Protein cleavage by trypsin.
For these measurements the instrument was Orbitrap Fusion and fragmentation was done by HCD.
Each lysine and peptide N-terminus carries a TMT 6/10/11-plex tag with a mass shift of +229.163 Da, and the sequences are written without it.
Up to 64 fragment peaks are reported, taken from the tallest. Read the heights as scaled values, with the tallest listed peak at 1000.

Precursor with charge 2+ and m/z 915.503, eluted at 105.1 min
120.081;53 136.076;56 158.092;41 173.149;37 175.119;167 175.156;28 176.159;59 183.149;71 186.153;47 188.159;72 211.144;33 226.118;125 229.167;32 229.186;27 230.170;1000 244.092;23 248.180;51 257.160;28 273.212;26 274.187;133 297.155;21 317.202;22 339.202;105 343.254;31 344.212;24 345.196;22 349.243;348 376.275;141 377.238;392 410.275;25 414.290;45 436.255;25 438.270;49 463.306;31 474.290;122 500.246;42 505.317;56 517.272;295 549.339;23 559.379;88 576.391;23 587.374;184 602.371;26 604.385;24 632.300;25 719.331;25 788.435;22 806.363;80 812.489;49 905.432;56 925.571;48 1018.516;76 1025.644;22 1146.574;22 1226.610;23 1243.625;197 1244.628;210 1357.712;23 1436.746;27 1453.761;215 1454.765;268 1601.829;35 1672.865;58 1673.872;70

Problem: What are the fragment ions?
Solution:
- imm F, 120.081
- y1-NH3, 158.092
- y1, 175.119
- int(PL-CO), 183.149
- int(PL), 211.144
- int(PQ), 226.118
- whole tag, 230.170
- int(NE), 244.092
- y2-NH3, 257.160
- y2, 274.187
- int(LPQ), 339.202
- a1, 349.243
- b1, 377.238
- int(PLPQ), 436.255
- int(PQLV), 438.270
- b2, 474.290
- y4-NH3, 500.246
- y4, 517.272
- int(PLPQL), 549.339
- a3, 559.379
- b3, 587.374
- y5, 632.300
- y6, 719.331
- y7, 806.363
- b5, 812.489
- y8, 905.432
- b6, 925.571
- y9, 1018.516
- y10, 1146.574
- y11-NH3, 1226.610
- y11, 1243.625
- y11 M+1, 1244.628
- y13-NH3, 1436.746
- y13, 1453.761
- y13 M+1, 1454.765

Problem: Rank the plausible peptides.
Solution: FPLPQLVSSDNEVR
Reliability: 0.99

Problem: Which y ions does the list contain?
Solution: y1, y2, y4, y5, y6, y7, y8, y9, y10, y11 and y13.

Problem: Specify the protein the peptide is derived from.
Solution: Trimethyllysine dioxygenase, mitochondrial (CG4335, Q4V6C2), residues 114 to 127; the same sequence is also encoded elsewhere (other genes: 1).